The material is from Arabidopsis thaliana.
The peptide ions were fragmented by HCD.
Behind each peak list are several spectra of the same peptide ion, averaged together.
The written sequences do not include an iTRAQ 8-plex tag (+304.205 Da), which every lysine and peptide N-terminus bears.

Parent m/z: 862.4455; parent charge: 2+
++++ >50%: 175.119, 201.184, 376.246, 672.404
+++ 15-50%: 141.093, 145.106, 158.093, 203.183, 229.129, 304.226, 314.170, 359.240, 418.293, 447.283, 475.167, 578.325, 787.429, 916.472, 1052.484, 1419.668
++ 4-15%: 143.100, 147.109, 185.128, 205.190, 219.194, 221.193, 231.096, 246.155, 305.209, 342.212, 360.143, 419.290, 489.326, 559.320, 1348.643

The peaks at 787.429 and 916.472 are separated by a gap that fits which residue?
The spacing of 129.043 matches glutamate (E), whose residue mass is 129.043.

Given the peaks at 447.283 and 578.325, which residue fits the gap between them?
The match is methionine (M): gap 131.042, residue mass 131.040.

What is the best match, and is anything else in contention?
AAMTEEDLAELAR (0.99)

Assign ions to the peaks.
158.093 (y1-NH3) | 175.119 (y1) | 185.128 (int. LA) | 229.129 (y2-NH3) | 231.096 (int. TE) | 246.155 (y2) | 305.209 (tag ion) | 314.170 (int. LAE) | 342.212 (y3-NH3) | 359.240 (y3) | 360.143 (int. TEE) | 376.246 (b1) | 419.290 (a2) | 447.283 (b2) | 475.167 (int. TEED) | 559.320 (y5) | 578.325 (b3) | 672.404 (y6) | 787.429 (y7) | 916.472 (y8) | 1052.484 (b7) | 1348.643 (y12)

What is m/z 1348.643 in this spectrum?
The annotation at m/z 1348.643 is y12, which stands for the last 12 residues (AMTEEDLAELAR), charge 1+.

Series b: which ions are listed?
b1, b2, b3 and b7.